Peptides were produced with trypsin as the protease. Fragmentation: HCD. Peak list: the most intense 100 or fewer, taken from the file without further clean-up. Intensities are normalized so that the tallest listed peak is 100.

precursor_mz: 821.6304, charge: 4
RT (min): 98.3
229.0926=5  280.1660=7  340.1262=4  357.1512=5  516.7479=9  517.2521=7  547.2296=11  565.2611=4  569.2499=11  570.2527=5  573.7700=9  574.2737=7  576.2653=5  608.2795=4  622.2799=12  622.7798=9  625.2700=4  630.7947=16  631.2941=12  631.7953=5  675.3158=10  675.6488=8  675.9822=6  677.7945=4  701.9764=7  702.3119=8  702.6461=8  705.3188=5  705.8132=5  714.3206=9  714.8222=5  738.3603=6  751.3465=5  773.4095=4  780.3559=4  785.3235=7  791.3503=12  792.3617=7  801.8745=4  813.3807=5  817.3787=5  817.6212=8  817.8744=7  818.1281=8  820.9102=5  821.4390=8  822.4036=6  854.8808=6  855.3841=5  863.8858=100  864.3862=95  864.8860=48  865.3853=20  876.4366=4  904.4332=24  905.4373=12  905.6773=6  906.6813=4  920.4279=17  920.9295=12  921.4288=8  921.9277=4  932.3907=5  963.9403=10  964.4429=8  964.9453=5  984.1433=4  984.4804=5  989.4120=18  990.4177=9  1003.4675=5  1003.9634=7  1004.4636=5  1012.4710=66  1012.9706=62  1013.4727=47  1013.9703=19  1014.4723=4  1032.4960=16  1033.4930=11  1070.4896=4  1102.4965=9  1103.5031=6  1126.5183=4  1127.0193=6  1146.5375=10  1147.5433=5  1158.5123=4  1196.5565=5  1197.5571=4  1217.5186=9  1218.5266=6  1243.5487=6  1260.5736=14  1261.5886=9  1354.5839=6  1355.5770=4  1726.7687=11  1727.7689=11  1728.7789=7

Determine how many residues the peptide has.
The peptide is 29 residues long.

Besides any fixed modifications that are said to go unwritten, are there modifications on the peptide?
Yes, modified as follows: oxidation on M3 and carbamidomethylation on C28.

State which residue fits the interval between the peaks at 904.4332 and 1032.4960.
Observed 128.0628, residue mass 128.0586, matched to glutamine (Q).

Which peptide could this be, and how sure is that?
DAM[Oxidation]GRPFIQNNPSIPAGFHDLGFTDFSC[Carbamidomethyl]R - 99%

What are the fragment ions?
internal NN: 229.0926
internal QNN: 357.1512
b9^2: 516.7479
b9^2 13C: 517.2521
b5: 547.2296
b10-NH3^2: 565.2611
y4: 569.2499
y4 13C: 570.2527
b10^2: 573.7700
b10^2 13C: 574.2737
y15^3: 576.2653
b11-NH3^2: 622.2799
b11-NH3^2 13C: 622.7798
internal PAGFHD: 625.2700
b11^2: 630.7947
b11^2 13C: 631.2941
b11^2 13C2: 631.7953
y18^3: 675.3158
y18^3 13C: 675.6488
y18^3 13C2: 675.9822
y11^2: 677.7945
b13-NH3^2: 714.3206
b13-NH3^2 13C: 714.8222
y26^4: 738.3603
y20^3: 751.3465
y6: 785.3235
b7: 791.3503
p-NH3^4: 817.3787
y15-H2O^2: 854.8808
y15-H2O^2 13C: 855.3841
y15^2: 863.8858
y15^2 13C: 864.3862
y15^2 13C2: 864.8860
y15^2 13C3: 865.3853
a8: 876.4366
b8: 904.4332
b8 13C: 905.4373
y16^2: 920.4279
y16^2 13C: 920.9295
y16^2 13C2: 921.4288
y16^2 13C3: 921.9277
y7: 932.3907
y17^2: 963.9403
y17^2 13C: 964.4429
y17^2 13C2: 964.9453
y26^3: 984.1433
y26^3 13C: 984.4804
y8: 989.4120
y8 13C: 990.4177
y18-H2O^2: 1003.4675
y18-H2O^2 13C: 1003.9634
y18-H2O^2 13C2: 1004.4636
y18^2: 1012.4710
y18^2 13C: 1012.9706
y18^2 13C2: 1013.4727
y18^2 13C3: 1013.9703
b9: 1032.4960
b9 13C: 1033.4930
y9: 1102.4965
y9 13C: 1103.5031
y20^2: 1126.5183
y20^2 13C: 1127.0193
b10: 1146.5375
b10 13C: 1147.5433
y10: 1217.5186
y10 13C: 1218.5266
b11-NH3: 1243.5487
b11: 1260.5736
y11: 1354.5839
y11 13C: 1355.5770
y15: 1726.7687
y15 13C: 1727.7689
y15 13C2: 1728.7789